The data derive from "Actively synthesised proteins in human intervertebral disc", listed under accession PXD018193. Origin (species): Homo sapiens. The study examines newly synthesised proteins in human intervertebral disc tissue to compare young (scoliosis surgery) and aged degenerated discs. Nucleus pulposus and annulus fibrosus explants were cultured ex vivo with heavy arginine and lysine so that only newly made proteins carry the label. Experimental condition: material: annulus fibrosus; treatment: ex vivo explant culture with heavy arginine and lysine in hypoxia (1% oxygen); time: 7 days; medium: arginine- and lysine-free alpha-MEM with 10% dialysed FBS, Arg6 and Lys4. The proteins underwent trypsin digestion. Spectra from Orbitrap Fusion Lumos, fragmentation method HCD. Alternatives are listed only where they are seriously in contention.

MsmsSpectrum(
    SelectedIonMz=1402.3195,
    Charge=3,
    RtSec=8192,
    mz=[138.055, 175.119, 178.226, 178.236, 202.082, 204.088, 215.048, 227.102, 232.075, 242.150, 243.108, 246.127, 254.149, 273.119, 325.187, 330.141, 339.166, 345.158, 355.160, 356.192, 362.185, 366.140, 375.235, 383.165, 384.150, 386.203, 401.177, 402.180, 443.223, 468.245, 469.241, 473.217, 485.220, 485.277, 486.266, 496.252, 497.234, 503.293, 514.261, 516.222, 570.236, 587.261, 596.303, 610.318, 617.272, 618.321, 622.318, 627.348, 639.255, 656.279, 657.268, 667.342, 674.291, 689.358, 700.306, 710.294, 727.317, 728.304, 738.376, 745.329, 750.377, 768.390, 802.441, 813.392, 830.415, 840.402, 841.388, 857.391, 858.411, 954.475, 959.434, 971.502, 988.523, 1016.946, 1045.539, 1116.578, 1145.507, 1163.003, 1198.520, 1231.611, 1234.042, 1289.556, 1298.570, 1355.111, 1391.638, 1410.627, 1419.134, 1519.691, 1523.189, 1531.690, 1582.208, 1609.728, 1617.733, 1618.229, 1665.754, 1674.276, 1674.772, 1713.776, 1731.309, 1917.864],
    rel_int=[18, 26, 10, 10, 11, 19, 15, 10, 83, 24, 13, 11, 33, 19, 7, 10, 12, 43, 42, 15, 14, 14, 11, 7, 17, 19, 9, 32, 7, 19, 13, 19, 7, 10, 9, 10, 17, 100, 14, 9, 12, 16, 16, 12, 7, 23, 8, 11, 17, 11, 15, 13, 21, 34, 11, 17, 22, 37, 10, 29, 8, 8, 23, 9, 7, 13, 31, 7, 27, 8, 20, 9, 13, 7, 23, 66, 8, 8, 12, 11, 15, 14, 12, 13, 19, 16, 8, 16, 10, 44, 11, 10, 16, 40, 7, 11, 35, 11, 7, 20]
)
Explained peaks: 175.119 y1; 202.082 internal-NS; 227.102 internal-PE; 232.075 b2; 242.150 internal-LQ; 243.108 internal-QN; 273.119 internal-NSA; 330.141 internal-QNS; 345.158 b3; 355.160 internal-PEQ; 356.192 internal-LQN; 375.235 y3; 386.203 internal-NSAI; 401.177 internal-QNSA; 402.180 internal-C(cam)LQ; 443.223 internal-LQNS; 468.245 internal-PEQL; 473.217 b4; 486.266 y4-NH3; 503.293 y4; 516.222 internal-C(cam)LQN; 570.236 b5-NH3; 587.261 b5; 596.303 internal-PEQLQ; 618.321 y5; 656.279 b6-H2O; 657.268 b6-NH3; 667.342 internal-PEQLQA; 674.291 b6; 689.358 y6; 727.317 b7-H2O; 728.304 b7-NH3; 745.329 b7; 802.441 y7; 830.415 a8; 840.402 b8-H2O; 841.388 b8-NH3; 857.391 y14++; 858.411 b8; 954.475 b9-NH3; 959.434 y16++; 971.502 b9; 988.523 y8; 1016.946 y17++; 1045.539 y9; 1116.578 y10; 1163.003 y19++; 1198.520 y20++; 1231.611 y11; 1234.042 y21++; 1289.556 y22-NH3++; 1391.638 y12; 1519.691 y13; 1531.690 y26++; 1582.208 y27++; 1617.733 y28++; 1618.229 y28++ isotope; 1665.754 y29-NH3++; 1674.276 y29++; 1674.772 y29++ isotope; 1713.776 y14; 1917.864 y16
Top hit: AC(cam)LQNSAIIATPEQLQAAYEDGFH(cam)QC(cam)DAGWLADQTVR
Est. probability: 0.90
Next best: -
Molecular formula: C180H274N52O61S2
Precursor mass error: -0.3 ppm
Bond coverage: 28 of 36
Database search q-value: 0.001
Protein match: Aggrecan core protein (ACAN, P16112)
Taxon: Homo sapiens
Order not shown by the fragments: A1-C2, P12-Q16, Y19-E20, G22-F23, T35-V36